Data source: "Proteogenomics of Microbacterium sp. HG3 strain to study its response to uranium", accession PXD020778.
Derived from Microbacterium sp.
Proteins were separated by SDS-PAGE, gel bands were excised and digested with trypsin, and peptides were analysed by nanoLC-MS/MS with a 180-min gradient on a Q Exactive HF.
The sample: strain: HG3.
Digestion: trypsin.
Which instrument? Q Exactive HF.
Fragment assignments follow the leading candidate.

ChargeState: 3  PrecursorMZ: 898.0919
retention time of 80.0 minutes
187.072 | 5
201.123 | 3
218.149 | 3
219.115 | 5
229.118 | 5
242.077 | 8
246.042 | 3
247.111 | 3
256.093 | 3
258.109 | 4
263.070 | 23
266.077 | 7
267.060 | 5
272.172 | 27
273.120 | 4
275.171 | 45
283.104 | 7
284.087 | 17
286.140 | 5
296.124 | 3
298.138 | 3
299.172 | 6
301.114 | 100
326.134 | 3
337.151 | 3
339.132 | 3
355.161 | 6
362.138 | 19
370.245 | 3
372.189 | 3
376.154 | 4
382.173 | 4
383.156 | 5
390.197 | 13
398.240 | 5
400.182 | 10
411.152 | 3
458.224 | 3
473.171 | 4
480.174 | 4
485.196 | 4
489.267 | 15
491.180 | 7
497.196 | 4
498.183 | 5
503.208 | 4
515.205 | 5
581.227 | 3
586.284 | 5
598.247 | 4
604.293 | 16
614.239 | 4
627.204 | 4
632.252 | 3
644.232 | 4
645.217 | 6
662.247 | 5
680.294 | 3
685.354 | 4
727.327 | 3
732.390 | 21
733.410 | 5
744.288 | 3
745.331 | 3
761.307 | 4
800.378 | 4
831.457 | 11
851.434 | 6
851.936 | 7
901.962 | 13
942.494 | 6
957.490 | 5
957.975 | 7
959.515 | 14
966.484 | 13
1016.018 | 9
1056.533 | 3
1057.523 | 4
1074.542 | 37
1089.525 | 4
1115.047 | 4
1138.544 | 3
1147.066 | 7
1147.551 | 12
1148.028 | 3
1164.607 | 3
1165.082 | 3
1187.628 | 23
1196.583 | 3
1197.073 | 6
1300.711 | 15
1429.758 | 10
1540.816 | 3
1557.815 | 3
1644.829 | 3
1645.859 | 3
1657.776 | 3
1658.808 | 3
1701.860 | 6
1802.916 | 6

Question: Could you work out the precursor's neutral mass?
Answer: It is 2691.254 Da, since (m/z − 1.00728) × 3 gives that value.

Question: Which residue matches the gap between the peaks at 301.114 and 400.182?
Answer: Gap of 99.068 observed, consistent with residue mass 99.068 for valine (V).

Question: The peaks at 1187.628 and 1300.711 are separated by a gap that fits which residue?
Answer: The interval measures 113.083 and matches leucine or isoleucine (L/I), residue mass 113.084.

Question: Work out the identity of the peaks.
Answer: 218.149 [y2 +AK]; 275.171 [y3 +G]; 390.197 [y4 +D]; 489.267 [y5 +V]; 604.293 [y6 +D]; 732.390 [y7 +K]; 831.457 [y8 +V]; 959.515 [y9 +Q]; 1074.542 [y10 +D]; 1187.628 [y11 +I]; 1300.711 [y12 +L]; 1429.758 [y13 +E]; 1557.815 [y14 +Q]; 1644.829 [y15 +S]; 1701.860 [y16 +G]; 851.434 [y16++]; 1802.916 [y17 +T]; 901.962 [y17++]; 966.484 [y18++ +E]; 1016.018 [y19++ +V]; 1089.525 [y20++ +M(+15.99)]; 1196.583 [y22++ +VD]; 301.114 [b3 +NGE]; 400.182 [b4 +V]; 515.205 [b5 +D]; 662.247 [b6 +M(+15.99)]; 761.307 [b7 +V]; 201.123 [y2-NH3]; 372.189 [y4-H2O]; 586.284 [y6-H2O]; 942.494 [y9-NH3]; 1056.533 [y10-H2O]; 1057.523 [y10-NH3]; 957.975 [y18-NH3++]; 1138.544 [y21-NH3++]; 283.104 [b3-H2O]; 284.087 [b3-NH3]; 382.173 [b4-H2O]; 383.156 [b4-NH3]; 497.196 [b5-H2O]; 498.183 [b5-NH3]; 598.247 [b6-CH4SO]; 644.232 [b6-H2O]; 645.217 [b6-NH3]; 744.288 [b7-NH3]; 273.120 [a3]; 187.072 [int GE]; 219.115 [int M(+15.99)V-CO]; 229.118 [int EV]; 247.111 [int M(+15.99)V]; 258.109 [int QE]; 263.070 [int DM(+15.99)]; 286.140 [int GEV]; 362.138 [int VDM(+15.99)]; 376.154 [int M(+15.99)VE]; 458.224 [int SQEL]; 491.180 [int EVDM(+15.99)]; 851.936 [y16++ isotope]

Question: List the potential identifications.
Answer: NGEVDM(+15.99)VETGSQELIDQVKDVDGAK [0.99]

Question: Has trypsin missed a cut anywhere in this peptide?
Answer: Yes, 1: after K19.

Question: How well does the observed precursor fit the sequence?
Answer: We calculate m/z 898.0921, so the error is -0.2 ppm.

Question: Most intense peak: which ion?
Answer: Ion: b3. m/z: 301.114. Corresponds to the first 3 residues (NGE), charge 1+.